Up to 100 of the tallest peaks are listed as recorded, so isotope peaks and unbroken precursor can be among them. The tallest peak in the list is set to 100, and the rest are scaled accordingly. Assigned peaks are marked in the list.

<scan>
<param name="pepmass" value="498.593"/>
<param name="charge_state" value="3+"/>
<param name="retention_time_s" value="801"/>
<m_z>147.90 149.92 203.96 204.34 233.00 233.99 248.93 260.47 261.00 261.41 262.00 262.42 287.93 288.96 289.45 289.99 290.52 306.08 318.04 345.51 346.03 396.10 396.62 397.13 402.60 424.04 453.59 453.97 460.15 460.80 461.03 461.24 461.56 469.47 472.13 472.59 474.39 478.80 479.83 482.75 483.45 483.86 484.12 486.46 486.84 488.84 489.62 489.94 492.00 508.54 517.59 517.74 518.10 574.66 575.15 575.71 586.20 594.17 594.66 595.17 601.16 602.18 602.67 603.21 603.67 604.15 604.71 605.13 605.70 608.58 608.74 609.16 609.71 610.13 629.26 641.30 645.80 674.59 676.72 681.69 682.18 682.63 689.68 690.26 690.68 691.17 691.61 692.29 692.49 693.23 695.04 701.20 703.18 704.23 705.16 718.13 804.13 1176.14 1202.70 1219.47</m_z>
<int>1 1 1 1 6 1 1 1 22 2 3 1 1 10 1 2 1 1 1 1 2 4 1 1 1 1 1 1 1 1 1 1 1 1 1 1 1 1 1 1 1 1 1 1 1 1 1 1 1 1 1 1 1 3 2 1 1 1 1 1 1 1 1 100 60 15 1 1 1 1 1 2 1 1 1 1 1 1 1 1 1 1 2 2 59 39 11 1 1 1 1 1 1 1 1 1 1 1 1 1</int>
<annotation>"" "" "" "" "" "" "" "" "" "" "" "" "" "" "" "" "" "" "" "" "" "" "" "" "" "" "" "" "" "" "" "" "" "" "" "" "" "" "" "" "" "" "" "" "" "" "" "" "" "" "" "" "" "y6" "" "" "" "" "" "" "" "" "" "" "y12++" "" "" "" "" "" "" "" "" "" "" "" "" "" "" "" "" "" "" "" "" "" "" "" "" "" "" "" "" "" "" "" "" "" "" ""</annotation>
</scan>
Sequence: GKCVRTGCDGIIGSK
ID confidence: fairly high, 85%
Runners-up: none in contention
Mods: none | Elemental formula: C60H108N20O20S2 | Cleavages seen: 2 of 14 | Neutral mass: 1492.757 Da

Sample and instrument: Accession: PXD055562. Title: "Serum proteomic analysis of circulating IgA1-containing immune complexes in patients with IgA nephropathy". The biological material was derived from Homo sapiens. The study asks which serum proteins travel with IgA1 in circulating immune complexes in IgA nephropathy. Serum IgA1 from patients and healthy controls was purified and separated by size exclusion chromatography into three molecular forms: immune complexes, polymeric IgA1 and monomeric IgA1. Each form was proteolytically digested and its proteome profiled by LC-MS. enzyme=trypsin. The fragmentation method was CID, and the measurements were made on LTQ Orbitrap Velos. Fragment masses are of low resolution, good to about 0.5 m/z.